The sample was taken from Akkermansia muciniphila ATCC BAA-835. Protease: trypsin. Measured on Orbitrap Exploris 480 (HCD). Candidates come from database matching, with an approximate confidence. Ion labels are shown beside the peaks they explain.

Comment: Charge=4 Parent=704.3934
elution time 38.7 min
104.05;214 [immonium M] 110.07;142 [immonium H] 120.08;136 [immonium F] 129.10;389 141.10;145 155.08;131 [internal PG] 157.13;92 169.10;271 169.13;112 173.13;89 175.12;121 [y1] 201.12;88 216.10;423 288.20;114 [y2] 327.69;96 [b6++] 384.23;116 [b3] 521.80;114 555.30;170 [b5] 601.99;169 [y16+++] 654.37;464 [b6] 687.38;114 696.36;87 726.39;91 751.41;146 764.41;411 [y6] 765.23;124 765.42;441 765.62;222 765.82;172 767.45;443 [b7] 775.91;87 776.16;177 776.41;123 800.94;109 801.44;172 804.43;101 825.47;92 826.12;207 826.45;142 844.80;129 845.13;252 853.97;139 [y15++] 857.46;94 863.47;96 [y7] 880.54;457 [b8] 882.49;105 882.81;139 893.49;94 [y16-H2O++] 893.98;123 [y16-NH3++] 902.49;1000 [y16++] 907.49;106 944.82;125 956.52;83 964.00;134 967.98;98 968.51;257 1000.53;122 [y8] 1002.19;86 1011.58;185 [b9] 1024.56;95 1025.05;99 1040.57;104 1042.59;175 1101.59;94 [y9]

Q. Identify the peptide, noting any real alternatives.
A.
1. RNLGNVLLMPGLINAHTHVPMTFLR, very strong

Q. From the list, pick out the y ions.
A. y1, y2, y6, y7, y8, y9, y15 and y16.

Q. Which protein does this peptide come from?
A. Amidohydrolase (Amuc_1688, B2UM62), residues 56 to 80.

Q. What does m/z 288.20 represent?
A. The ion at m/z 288.20 is y2, corresponding to the last 2 residues (LR), charge 1+.

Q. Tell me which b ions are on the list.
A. b3, b5, b6, b7, b8 and b9.